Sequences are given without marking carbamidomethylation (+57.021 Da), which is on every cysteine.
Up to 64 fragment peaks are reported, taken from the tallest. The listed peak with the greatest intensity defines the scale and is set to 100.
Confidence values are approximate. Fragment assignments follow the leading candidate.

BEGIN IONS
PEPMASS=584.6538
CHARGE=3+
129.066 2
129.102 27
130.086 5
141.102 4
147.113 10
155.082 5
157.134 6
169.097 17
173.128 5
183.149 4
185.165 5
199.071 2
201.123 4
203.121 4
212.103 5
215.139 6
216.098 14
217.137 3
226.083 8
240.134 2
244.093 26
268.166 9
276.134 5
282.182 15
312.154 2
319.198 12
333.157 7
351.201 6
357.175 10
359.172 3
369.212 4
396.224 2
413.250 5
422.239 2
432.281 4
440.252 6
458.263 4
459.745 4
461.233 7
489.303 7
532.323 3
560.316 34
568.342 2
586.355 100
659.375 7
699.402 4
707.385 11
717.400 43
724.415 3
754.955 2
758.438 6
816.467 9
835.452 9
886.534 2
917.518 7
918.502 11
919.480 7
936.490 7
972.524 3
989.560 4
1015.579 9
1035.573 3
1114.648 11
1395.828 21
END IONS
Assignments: [(129.102, "y1-H2O"), (130.086, "y1-NH3"), (147.113, "y1"), (155.082, "internal PG"), (201.123, "y2-NH3"), (215.139, "internal LT"), (268.166, "internal PGL"), (276.134, "internal FQ"), (319.198, "y3"), (333.157, "internal NAF"), (369.212, "internal PGLT"), (396.224, "b4-NH3"), (413.250, "b4"), (432.281, "y4"), (440.252, "internal PGLTA"), (459.745, "b8-H2O^2"), (489.303, "y5"), (532.323, "a5"), (560.316, "b5"), (568.342, "y6-H2O"), (586.355, "y6"), (707.385, "b6"), (717.400, "y7"), (816.467, "y8"), (835.452, "b7"), (917.518, "y9"), (919.480, "b8-NH3"), (936.490, "b8"), (1035.573, "b9")]
Peptide: KVNAFFQTVMPGLTAK
Match confidence: 99%
Precursor error: -2.5 ppm | Bonds covered: 11 of 15 | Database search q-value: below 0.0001 | Protein: DNA topoisomerase 1 (topoI, A0A060HQD6)

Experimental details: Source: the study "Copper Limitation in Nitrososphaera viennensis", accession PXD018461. Sample origin: Nitrososphaera viennensis EN76. Sample conditions: strain: EN76; material: cells; treatment: copper limitation (TETA chelator); time: 13 days; extract: TRIzol protein extract. Proteins were subjected to digestion with trypsin. Instrument for these spectra: Q Exactive Plus. These are deconvoluted peaks, so an ion of higher charge, the precursor included, can appear at its 1+ m/z.